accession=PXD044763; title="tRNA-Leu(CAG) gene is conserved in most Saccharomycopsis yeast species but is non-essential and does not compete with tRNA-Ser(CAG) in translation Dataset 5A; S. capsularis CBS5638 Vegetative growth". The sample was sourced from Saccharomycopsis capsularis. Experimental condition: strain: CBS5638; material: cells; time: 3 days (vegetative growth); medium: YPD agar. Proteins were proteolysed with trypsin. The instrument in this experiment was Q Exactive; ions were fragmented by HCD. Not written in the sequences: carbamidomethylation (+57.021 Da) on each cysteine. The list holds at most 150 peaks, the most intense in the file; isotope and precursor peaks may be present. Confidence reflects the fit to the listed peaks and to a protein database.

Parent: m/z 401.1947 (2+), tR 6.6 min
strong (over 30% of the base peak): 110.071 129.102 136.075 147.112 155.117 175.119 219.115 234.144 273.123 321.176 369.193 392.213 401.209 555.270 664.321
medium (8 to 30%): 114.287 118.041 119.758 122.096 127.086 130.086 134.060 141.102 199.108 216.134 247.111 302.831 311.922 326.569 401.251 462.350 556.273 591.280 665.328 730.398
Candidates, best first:
1) M(ox)VYASSK [firm, 99%]
Modifications: oxidation on M1
Monoisotopic mass: 800.3738 Da
Mass error: +1.3 ppm
Intensity explained: 55%
Cleavages seen: 5 of 6
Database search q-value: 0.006
Source protein: Cofilin (DASC09_048600, A0AAV5QTG9)
Residues: 99-105
Neutral mass: 800.375 Da
Residues whose order the peaks leave open: M1-V2
Assignments:
129.102,y1-18
130.086,y1-17
136.075,imm Y
147.112,y1
216.134,y2-18
219.115,a2
234.144,y2
247.111,b2
321.176,y3
369.193,precursor-64^2+
392.213,y4
555.270,y5
556.273,y5 isotope
591.280,b6-64